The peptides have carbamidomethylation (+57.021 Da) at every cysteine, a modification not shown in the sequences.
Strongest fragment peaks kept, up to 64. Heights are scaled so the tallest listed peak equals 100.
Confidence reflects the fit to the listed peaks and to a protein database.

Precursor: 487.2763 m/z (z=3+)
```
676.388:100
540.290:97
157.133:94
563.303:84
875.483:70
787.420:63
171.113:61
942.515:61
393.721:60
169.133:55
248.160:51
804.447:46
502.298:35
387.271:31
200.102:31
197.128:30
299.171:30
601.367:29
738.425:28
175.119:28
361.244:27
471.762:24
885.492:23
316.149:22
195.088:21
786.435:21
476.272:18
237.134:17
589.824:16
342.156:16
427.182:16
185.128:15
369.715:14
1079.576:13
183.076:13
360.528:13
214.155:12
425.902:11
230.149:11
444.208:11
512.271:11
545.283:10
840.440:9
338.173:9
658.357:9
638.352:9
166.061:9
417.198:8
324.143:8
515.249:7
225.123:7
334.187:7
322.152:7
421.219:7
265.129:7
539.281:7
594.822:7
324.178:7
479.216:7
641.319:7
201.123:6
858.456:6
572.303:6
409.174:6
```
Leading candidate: ALPVHGFHVDLVR
Match confidence: almost certain
Modified residues: none
Chemical formula: C68H106N20O16
Calculated mass: 1458.8096 Da
Error: -1.7 ppm
Backbone bonds with an ion: 10 of 12
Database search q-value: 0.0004
From protein: 5-methyltetrahydropteroyltriglutamate--homocysteine methyltransferase (metE, Q1LEK0)
Protein positions: 258-270
Species: Cupriavidus metallidurans
Precursor neutral mass: 1458.807 Da
Specificity: one end was not made by the enzyme
Ion assignments: 157.133 (a2); 175.119 (y1); 185.128 (b2); 334.187 (int. PVH); 342.156 (int. HGF); 369.715 (y6^2); 387.271 (y3); 425.902 (y11^3); 471.762 (y8^2); 479.216 (int. HGFH); 502.298 (y4); 540.290 (y9^2); 589.824 (y10^2); 601.367 (y5); 638.352 (y11^2); 738.425 (y6); 885.492 (y7); 942.515 (y8); 1079.576 (y9)

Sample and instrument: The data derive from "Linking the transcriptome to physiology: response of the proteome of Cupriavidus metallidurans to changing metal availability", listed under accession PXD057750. This sample is of Cupriavidus metallidurans CH34 origin. Ultrasonication, ultracentrifugation into soluble and membrane fractions, SP3 digestion with trypsin/Lys-C, C18 cleanup; 180 min nanoLC gradient, Orbitrap Exploris 480 with FAIMS, label-free. Sample details: medium: Tris-buffered mineral salt medium with sodium gluconate. Digestion of the proteins employed trypsin. The mass spectrometer used was Orbitrap Exploris 480, with HCD as the fragmentation method.